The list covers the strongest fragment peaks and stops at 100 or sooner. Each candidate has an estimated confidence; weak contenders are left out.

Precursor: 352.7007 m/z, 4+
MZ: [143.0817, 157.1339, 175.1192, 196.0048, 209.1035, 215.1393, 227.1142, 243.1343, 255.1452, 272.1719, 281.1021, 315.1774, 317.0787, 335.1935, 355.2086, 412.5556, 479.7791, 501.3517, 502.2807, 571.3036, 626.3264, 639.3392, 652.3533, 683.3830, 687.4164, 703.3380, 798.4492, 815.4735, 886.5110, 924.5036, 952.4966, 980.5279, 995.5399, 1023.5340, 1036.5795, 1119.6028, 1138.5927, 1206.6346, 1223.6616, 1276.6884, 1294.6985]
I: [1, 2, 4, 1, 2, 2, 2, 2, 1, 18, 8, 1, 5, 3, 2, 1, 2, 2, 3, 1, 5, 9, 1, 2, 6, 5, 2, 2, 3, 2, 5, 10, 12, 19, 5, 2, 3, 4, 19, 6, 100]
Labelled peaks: 175.1192 = y1, 272.1719 = y2, 626.3264 = y5, 980.5279 = y8, 1223.6616 = y10, 1294.6985 = y11, 255.1452 = y2-17, 1206.6346 = y10-17, 1276.6884 = y11-18, 639.3392 = y11-17^2, 157.1339 = a2, 315.1774 = int(ASR), 355.2086 = int(RPT)
Putative IDs: {"LASRPTRPQEPR": "99%"}
Mods: none
Cleavages seen: 6 of 11
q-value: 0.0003
Protein: La-related protein 1 (Larp1, Q6ZQ58)
Observed mass: 1406.774 Da
Order not fixed by the main ion series: S3-R4, P5-R7, P8-E10

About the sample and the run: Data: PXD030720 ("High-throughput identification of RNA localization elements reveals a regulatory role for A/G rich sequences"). Material from Mus musculus was analysed. Protease for the digest: trypsin. Mass spectrometer used: Q Exactive HF. Fragments with a clear isotope pattern were recalculated as singly charged ions.